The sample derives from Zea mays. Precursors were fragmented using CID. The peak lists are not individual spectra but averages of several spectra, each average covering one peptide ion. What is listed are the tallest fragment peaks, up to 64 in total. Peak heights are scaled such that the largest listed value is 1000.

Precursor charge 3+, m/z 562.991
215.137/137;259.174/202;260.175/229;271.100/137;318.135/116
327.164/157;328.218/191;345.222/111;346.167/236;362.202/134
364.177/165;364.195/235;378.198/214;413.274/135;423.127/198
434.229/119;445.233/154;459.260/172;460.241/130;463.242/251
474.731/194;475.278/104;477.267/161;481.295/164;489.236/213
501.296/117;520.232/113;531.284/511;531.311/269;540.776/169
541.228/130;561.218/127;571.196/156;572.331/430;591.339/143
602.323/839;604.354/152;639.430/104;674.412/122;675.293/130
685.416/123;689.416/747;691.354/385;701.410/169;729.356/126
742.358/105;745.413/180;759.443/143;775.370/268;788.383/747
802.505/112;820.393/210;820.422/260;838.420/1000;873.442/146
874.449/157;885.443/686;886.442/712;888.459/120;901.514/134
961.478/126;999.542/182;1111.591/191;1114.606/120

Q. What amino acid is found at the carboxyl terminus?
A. It is arginine (R).

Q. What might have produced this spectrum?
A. VVYTLLLPWAADVAR
Conf.: secure

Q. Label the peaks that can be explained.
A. 345.222 y3; 460.241 y4; 531.284 y5; 602.323 y6; 788.383 y7; 885.443 y8; 1111.591 y10; 362.202 b3; 463.242 b4; 689.416 b6; 802.505 b7; 434.229 y8-H2O++; 604.354 y11-NH3++; 445.233 b4-H2O; 328.218 int(TLL); 346.167 int(VYT-H2O); 364.177 int(VYT); 378.198 int(YTL); 477.267 int(VYTL); 541.228 int(PWAAD); 886.442 y8 isotope

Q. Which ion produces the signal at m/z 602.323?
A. The peak at m/z 602.323 is assigned to y6, which represents the last 6 residues (AADVAR), charge 1+.

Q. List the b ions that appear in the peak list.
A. b3, b4, b6 and b7.

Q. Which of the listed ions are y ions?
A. y3, y4, y5, y6, y7, y8 and y10.